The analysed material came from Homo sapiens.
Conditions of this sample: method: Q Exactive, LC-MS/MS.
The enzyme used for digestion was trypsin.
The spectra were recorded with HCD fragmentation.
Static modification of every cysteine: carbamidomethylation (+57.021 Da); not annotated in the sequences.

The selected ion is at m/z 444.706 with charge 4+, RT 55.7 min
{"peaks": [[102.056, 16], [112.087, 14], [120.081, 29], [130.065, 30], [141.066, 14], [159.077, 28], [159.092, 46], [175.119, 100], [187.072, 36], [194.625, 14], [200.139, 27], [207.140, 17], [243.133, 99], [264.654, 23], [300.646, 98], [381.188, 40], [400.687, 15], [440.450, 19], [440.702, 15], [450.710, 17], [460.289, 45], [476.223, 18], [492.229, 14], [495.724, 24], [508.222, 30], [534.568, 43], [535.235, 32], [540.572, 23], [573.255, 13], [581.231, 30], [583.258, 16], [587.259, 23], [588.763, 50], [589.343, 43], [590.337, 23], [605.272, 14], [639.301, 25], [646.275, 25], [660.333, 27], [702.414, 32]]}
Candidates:
1) RRGDDWNDREWDR (0.99)
Molecular formula: C73H106N28O25; Monoisotopic mass: 1774.7884 Da; Bond coverage: 9 of 12; Protein match: Serrate RNA effector molecule homolog (SRRT, Q9BXP5); Observed mass: 1774.795 Da; Residues the ladder does not order: R2-D4, W11-D12
Marked peaks: 102.056: imm. E | 112.087: imm. R-NH3 | 159.092: imm. W | 175.119: y_1 | 243.133: b_4²⁺ | 300.646: b_5²⁺ | 381.188: y_5²⁺ | 440.450: p-NH3⁴⁺ | 440.702: p-NH3⁴⁺ isotope | 450.710: b_7²⁺ | 476.223: y_3 | 495.724: y_7²⁺ | 508.222: b_8²⁺ | 534.568: b_12³⁺ | 540.572: y_12³⁺ | 583.258: b_5-NH3 | 587.259: y_4-H2O | 588.763: y_8²⁺ | 605.272: y_4 | 646.275: y_9²⁺